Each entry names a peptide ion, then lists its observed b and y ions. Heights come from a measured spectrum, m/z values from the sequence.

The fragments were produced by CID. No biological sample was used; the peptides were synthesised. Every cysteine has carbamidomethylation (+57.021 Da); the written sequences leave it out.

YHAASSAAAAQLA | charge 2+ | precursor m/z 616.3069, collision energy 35
1029.47[24] "b11" / 901.42[14] "b10" / 830.38[15] "b9" / 759.34[9] "b8" / 688.30[3] "b7" / 571.78[100] "b12^2" /
544.31[3] "y6" / 530.24[2] "b5" / 515.24[35] "b11^2" / 473.27[4] "y5" / 451.21[11] "b10^2" / 443.20[1] "b4" /
415.69[4] "b9^2" / 402.23[3] "y4" / 372.17[1] "b3" / 331.20[4] "y3" / 203.14[5] "y2"

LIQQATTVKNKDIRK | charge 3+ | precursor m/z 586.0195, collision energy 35
1097.63[2] "b10" / 821.98[11] "y14^2" / 805.47[3] "b14^2" / 773.46[3] "y6" / 765.44[100] "y13^2" / 756.43[55] "b7" /
701.41[35] "y12^2" / 670.88[17] "b12^2" / 637.38[16] "y11^2" / 613.37[1] "b11^2" / 601.86[7] "y10^2" / 554.33[5] "b5" /
551.34[6] "y9^2" / 531.32[5] "y4" / 500.82[3] "y8^2" / 492.30[1] "b9^2" / 483.29[2] "b4" / 451.28[2] "y7^2" /
416.30[23] "y3" / 387.24[2] "y6^2" / 355.23[4] "b3" / 227.18[8] "b2"

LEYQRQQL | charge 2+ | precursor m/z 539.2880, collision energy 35
964.48[2] "y7" / 946.47[2] "b7" / 835.44[56] "y6" / 818.42[18] "b6" / 690.36[9] "b5" / 672.38[13] "y5" /
544.32[3] "y4" / 482.75[21] "y7^2" / 473.74[100] "b7^2" / 418.22[67] "y6^2" / 409.71[9] "b6^2" / 406.20[9] "b3" /
388.22[5] "y3" / 260.16[4] "y2" / 243.13[38] "b2"

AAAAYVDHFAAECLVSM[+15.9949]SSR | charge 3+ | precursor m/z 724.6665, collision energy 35
1589.74[2] "b15" / 1490.67[2] "b14" / 1377.59[3] "b13" / 1217.56[11] "b12" / 1155.51[3] "y10" / 1088.52[11] "b11" /
1084.48[4] "y9" / 1017.48[16] "b10" / 1015.46[10] "y18^2" / 999.44[9] "b19^2" / 979.94[4] "y17^2" / 955.43[29] "y8" /
946.44[8] "b9" / 944.42[9] "y16^2" / 912.41[16] "b17^2" / 862.89[4] "y15^2" / 838.89[22] "b16^2" / 813.36[4] "y14^2" /
799.37[2] "b8" / 795.40[90] "y7" / 755.84[2] "y13^2" / 745.84[42] "b14^2" / 689.30[43] "b13^2" / 687.31[6] "y12^2" /
682.32[65] "y6" / 662.31[2] "b7" / 613.78[2] "y11^2" / 609.28[15] "b12^2" / 583.25[100] "y5" / 578.26[7] "y10^2" /
547.29[3] "b6" / 544.76[7] "b11^2" / 542.74[5] "y9^2" / 509.24[5] "b10^2" / 496.22[25] "y4" / 478.22[11] "y8^2" /
473.72[2] "b9^2" / 448.22[2] "b5" / 398.21[2] "y7^2" / 349.18[20] "y3" / 341.66[3] "y6^2" / 285.16[2] "b4" /
262.15[8] "y2"

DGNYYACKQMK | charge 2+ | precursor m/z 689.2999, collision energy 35
1231.49[7] "b10" / 1100.45[7] "b9" / 1091.50[8] "y8" / 972.39[2] "b8" / 928.44[45] "y7" / 844.29[2] "b7" /
765.37[38] "y6" / 694.34[4] "y5" / 631.79[100] "y10^2" / 613.23[4] "b5" / 603.28[10] "y9^2" / 550.73[4] "b9^2" /
546.25[17] "y8^2" / 534.31[6] "y4" / 464.72[3] "y7^2" / 450.16[9] "b4" / 406.21[6] "y3" / 287.10[8] "b3" /
278.15[5] "y2"